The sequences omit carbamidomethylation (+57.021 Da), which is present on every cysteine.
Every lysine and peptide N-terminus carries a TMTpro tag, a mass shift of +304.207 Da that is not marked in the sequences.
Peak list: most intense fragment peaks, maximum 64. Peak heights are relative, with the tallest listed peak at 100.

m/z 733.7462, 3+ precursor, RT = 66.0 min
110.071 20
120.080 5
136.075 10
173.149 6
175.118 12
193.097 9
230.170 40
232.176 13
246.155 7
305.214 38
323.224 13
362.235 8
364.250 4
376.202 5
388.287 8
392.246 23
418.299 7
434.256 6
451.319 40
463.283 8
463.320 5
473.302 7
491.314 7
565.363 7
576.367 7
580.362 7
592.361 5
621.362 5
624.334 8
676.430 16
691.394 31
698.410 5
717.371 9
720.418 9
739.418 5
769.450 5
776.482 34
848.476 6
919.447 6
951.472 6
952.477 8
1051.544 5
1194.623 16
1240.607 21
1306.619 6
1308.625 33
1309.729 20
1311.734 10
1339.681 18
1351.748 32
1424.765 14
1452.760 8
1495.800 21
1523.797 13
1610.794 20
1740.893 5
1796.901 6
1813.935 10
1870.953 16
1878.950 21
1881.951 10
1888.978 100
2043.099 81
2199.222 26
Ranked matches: {"SVTQQPGSEVIAPQK + a sodium ion in place of a proton (+21.982 Da) (site open)": "probable"}
From protein: Valine--tRNA ligase (Vars1, Q9Z1Q9) | Protein's organism: Mus musculus
Matched peaks: 451.319 -> y1, 305.214 -> intact tag, 1351.748 -> y10, 2199.222 -> p, 392.246 -> b1, 1240.607 -> b9, 1495.800 -> a12, 1339.681 -> b10, 676.430 -> y3, 1424.765 -> a11, 1523.797 -> b12, 720.418 -> b4, 1452.760 -> b11, 473.302 -> b2-H2O, 491.314 -> b2, 848.476 -> b5, 463.320 -> a2, 592.361 -> b3, 364.250 -> a1

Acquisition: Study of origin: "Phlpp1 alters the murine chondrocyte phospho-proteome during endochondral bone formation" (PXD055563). Origin (species): Mus musculus. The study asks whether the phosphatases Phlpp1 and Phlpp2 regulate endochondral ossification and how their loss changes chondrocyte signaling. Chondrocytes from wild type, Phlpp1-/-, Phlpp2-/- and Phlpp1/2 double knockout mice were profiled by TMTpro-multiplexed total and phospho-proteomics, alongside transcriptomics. Sample conditions: material: chondrocytes; extract: total protein (unenriched); fraction: 03. Proteins were cut into peptides with trypsin. Instrument used: Orbitrap Fusion Lumos.